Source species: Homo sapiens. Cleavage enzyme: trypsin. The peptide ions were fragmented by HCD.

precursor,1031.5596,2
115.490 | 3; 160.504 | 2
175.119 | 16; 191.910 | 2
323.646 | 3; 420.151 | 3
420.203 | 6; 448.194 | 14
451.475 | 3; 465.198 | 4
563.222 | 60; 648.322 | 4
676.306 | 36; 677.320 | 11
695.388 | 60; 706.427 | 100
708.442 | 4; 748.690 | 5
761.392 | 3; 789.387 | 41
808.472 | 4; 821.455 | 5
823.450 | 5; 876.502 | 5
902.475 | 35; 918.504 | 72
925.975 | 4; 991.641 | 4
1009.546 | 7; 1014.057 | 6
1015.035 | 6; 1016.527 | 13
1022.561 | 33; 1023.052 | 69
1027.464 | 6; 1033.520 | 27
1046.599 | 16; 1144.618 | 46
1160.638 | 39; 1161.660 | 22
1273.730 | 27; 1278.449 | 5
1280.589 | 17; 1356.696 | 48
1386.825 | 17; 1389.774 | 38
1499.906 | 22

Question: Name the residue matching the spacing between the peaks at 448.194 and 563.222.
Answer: Peak-to-peak difference 115.028; matches aspartate (D), residue mass 115.027.

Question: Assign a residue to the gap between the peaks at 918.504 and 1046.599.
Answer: A difference of 128.095 is observed; it matches lysine (K), residue mass 128.095.

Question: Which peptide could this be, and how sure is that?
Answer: [-17.0265]-QQAHDLLINKPDGTFLLR
Confidence: 99%
Close rivals: none found

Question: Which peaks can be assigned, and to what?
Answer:
| m/z | ion |
|---|---|
| 175.12 | y1 |
| 706.43 | y6 |
| 821.46 | y7 |
| 918.50 | y8 |
| 1046.60 | y9 |
| 1160.64 | y10 |
| 1273.73 | y11 |
| 1386.83 | y12 |
| 1499.91 | y13 |
| 876.50 | y15^2+ |
| 448.19 | b4 |
| 563.22 | b5 |
| 676.31 | b6 |
| 789.39 | b7 |
| 902.48 | b8 |
| 1016.53 | b9 |
| 1144.62 | b10 |
| 1356.70 | b12 |
| 420.20 | a4 |
| 761.39 | a7 |
| 1022.56 | precursor-H2O^2+ |
| 1023.05 | precursor-NH3^2+ |

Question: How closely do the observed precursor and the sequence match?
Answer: The error is +1.9 ppm relative to the theoretical m/z of 1031.5576.

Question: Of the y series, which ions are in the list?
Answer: y1, y6, y7, y8, y9, y10, y11, y12, y13 and y15.